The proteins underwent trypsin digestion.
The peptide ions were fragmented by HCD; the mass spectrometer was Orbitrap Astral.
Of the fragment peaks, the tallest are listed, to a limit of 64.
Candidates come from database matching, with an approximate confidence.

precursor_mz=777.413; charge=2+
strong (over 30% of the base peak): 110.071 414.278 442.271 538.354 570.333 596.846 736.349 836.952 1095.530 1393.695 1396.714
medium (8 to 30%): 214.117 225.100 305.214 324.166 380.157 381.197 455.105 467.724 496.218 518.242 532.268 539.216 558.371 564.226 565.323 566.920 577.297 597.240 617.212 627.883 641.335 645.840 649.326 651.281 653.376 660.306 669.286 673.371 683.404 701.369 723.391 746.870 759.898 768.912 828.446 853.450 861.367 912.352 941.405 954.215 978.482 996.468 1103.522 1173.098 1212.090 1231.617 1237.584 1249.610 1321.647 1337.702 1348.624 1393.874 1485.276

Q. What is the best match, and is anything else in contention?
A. [TMTpro]-HQMAEDSK[TMTpro]
Chance of being right: 0.99

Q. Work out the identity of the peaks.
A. 538.354 is y2 | 653.376 is y3 | 853.450 is y5 | 442.271 is b1 | 570.333 is b2 | 701.369 is b3 | 1103.522 is b7 | 1095.530 is y7-NH3 | 414.278 is a1 | 673.371 is a3 | 768.912 is parent-NH3++ | 110.071 is immonium H | 305.214 is whole tag

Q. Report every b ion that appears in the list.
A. b1, b2, b3 and b7.

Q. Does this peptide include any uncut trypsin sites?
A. None.

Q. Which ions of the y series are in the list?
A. y2, y3 and y5.